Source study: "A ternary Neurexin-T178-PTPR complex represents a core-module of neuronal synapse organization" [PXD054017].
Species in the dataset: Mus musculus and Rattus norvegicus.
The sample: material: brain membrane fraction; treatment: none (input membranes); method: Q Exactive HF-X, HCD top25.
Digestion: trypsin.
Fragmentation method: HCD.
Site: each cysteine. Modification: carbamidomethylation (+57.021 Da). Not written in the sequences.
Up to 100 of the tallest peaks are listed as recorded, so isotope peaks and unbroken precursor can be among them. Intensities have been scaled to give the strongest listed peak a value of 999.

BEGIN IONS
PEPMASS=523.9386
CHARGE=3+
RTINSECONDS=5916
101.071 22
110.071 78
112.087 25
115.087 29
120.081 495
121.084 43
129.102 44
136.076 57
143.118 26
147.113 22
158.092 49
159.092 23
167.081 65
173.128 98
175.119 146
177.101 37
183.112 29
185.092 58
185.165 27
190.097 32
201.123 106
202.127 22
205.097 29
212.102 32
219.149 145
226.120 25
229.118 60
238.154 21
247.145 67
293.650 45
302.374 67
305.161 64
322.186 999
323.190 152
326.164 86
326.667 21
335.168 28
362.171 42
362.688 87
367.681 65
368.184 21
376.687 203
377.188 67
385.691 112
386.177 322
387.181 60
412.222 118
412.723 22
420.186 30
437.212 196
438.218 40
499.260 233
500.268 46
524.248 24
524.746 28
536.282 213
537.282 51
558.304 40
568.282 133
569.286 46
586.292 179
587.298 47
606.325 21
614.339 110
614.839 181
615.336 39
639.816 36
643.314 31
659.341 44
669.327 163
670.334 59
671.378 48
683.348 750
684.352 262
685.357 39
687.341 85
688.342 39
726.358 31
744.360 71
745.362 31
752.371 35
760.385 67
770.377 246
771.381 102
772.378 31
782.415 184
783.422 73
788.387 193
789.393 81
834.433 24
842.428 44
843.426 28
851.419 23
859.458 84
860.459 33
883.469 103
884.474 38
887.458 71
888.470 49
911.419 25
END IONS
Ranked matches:
* RGGDLSTTVFVDFR (0.99)
Mods: none | Calculated mass: 1568.7947 Da | Observed mass: 1568.794 Da
Peak assignments: 112.087 imm R-NH3, 120.081 imm F, 121.084 imm F M+1, 158.092 y1-NH3, 173.128 internal-LS-CO, 175.119 y1, 183.112 internal-LS-H2O, 201.123 internal-LS, 202.127 internal-LS M+1, 219.149 internal-VF-CO, 229.118 internal-DL, 247.145 internal-VF, 293.650 b6++, 305.161 y2-NH3, 322.186 y2, 323.190 y2 M+1, 335.168 b7-H2O++, 362.171 internal-FVD, 385.691 b8-H2O++, 386.177 b4, 387.181 b4 M+1, 420.186 y3-NH3, 437.212 y3, 438.218 y3 M+1, 499.260 b5, 500.268 b5 M+1, 536.282 y4, 537.282 y4 M+1, 558.304 a6, 568.282 b6-H2O, 569.286 b6-H2O M+1, 586.292 b6, 587.298 b6 M+1, 659.341 a7, 669.327 b7-H2O, 670.334 b7-H2O M+1, 683.348 y5, 684.352 y5 M+1, 685.357 y5 M+2, 687.341 b7, 688.342 b7 M+1, 760.385 a8, 770.377 b8-H2O, 771.381 b8-H2O M+1, 772.378 b8-H2O M+2, 782.415 y6, 783.422 y6 M+1, 788.387 b8, 789.393 b8 M+1, 859.458 a9, 860.459 a9 M+1, 883.469 y7, 884.474 y7 M+1, 887.458 b9, 888.470 b9 M+1